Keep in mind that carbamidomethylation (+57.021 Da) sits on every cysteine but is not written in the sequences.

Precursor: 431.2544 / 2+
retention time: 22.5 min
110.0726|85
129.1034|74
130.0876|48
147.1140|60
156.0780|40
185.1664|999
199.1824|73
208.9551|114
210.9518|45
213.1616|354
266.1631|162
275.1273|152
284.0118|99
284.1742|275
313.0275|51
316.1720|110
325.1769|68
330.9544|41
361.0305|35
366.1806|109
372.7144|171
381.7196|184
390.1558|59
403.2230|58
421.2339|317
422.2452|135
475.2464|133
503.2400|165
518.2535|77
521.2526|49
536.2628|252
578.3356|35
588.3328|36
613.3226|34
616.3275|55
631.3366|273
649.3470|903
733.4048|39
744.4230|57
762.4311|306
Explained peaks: 110.0726: H immonium | 129.1034: y1-18 | 130.0876: y1-17 | 147.1140: y1 | 185.1664: a2 | 213.1616: b2 | 266.1631: y2-18 | 275.1273: internal HH | 284.1742: y2 | 316.1720: y5-18^2 | 325.1769: y5^2 | 366.1806: internal LDH | 372.7144: y6-18^2 | 381.7196: y6^2 | 390.1558: internal DHH | 403.2230: y3-18 | 421.2339: y3 | 422.2452: parent-18^2 | 503.2400: internal LDHH | 518.2535: y4-18 | 536.2628: y4 | 578.3356: b5 | 631.3366: y5-18 | 649.3470: y5 | 744.4230: y6-18 | 762.4311: y6
ID: VLLDHHK (firm, 99%)
PTMs: none
Formula: C39H64N12O10
Intensity explained: 87%
Cleavages seen: 6 of 6
Precursor neutral mass: 860.494 Da
Residues whose order the peaks leave open: none

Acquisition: The specimen is from Homo sapiens. Proteolytic enzyme: trypsin. Fragmentation | HCD.